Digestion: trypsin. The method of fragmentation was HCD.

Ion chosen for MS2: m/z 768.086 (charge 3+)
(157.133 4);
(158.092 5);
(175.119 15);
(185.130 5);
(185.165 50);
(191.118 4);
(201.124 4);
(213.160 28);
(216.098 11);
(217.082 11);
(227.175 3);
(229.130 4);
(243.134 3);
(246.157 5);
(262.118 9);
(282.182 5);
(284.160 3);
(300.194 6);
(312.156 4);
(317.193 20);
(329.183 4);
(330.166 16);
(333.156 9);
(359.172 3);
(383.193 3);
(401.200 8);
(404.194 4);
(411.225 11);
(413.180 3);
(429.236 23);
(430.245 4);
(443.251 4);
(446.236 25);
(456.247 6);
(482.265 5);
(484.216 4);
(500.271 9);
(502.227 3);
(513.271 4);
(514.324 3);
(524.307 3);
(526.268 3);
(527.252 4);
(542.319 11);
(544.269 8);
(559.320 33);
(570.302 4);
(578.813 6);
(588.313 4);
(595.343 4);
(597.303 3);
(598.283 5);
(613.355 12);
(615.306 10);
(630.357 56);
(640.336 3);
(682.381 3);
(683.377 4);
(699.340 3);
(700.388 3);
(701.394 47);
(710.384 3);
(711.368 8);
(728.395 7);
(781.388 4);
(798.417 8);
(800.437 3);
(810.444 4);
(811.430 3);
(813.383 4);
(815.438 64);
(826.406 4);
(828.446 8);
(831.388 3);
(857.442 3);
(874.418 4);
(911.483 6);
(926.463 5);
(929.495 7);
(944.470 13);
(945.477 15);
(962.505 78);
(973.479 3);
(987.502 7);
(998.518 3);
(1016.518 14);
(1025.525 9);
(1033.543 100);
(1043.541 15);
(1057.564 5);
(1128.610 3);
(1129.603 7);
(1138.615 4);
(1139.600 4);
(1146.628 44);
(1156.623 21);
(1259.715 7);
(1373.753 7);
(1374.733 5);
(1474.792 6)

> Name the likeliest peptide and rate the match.
VISEIASQTNLLAFNAAIEAAR, probability 99%

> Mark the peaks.
175.119 y1; 246.157 y2; 317.193 y3; 446.236 y4; 559.320 y5; 630.357 y6; 701.394 y7; 815.438 y8; 962.505 y9; 1033.543 y10; 1146.628 y11; 1259.715 y12; 1373.753 y13; 1474.792 y14; 213.160 b2; 300.194 b3; 429.236 b4; 542.319 b5; 613.355 b6; 700.388 b7; 828.446 b8; 929.495 b9; 1043.541 b10; 1156.623 b11; 158.092 y1-NH3; 229.130 y2-NH3; 683.377 y7-H2O; 798.417 y8-NH3; 945.477 y9-NH3; 1016.518 y10-NH3; 1128.610 y11-H2O; 1129.603 y11-NH3; 282.182 b3-H2O; 411.225 b4-H2O; 524.307 b5-H2O; 595.343 b6-H2O; 682.381 b7-H2O; 810.444 b8-H2O; 911.483 b9-H2O; 1025.525 b10-H2O; 1138.615 b11-H2O; 1139.600 b11-NH3; 185.165 a2; 514.324 a5; 157.133 int IA-CO; 185.130 int IA; 201.124 int IS; 216.098 int SQ; 217.082 int SE; 227.175 int LL; 243.134 int EI; 262.118 int FN; 312.156 int ISE-H2O; 329.183 int TNL; 330.166 int ISE; 333.156 int AFN; 404.194 int AFNA; 443.251 int ISEI

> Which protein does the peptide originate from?
Chemotaxis protein (B9G79_05090, A0A1Z3N6B9, Bdellovibrio bacteriovorus), residues 542 to 563; number of other genes with the same peptide: 2.

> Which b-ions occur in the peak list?
b2, b3, b4, b5, b6, b7, b8, b9, b10 and b11.

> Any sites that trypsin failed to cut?
No missed cleavages.